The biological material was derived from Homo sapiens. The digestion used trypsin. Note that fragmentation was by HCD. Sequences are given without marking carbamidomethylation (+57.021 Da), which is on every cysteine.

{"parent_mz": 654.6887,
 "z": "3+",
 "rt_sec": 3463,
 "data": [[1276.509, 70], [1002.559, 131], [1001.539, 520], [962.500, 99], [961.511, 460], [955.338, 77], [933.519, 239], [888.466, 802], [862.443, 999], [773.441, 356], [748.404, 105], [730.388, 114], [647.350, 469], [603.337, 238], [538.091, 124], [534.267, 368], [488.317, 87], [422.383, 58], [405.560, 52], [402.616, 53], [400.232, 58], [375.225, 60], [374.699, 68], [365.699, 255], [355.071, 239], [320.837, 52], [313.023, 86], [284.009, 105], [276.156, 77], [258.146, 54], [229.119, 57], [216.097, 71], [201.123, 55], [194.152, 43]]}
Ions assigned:
| m/z | ion |
|---|---|
| 201.123 | int. DI-CO |
| 216.097 | int. TN |
| 229.119 | int. DI |
| 258.146 | y(2)-H2O |
| 276.156 | y(2) |
| 365.699 | b(6)-H2O++ |
| 374.699 | b(6)++ |
| 375.225 | y(3) |
| 488.317 | y(4) |
| 534.267 | b(4) |
| 603.337 | y(5) |
| 647.350 | b(5) |
| 730.388 | b(6)-H2O |
| 748.404 | b(6) |
| 773.441 | y(7) |
| 862.443 | b(7) |
| 888.466 | y(8) |
| 933.519 | a(8) |
| 961.511 | b(8) |
| 1001.539 | y(9) |
Possible identities:
#1 RVYDITNVLDGIDLVEK - firm
Molecular formula: C87H144N22O29 | Theoretical neutral mass: 1961.0470 Da | Cleavages seen: 11 of 16 | Species: Homo sapiens | Precursor neutral mass: 1961.044 Da | Order not fixed by the main ion series: R1-D4, G11-I12, E16-K17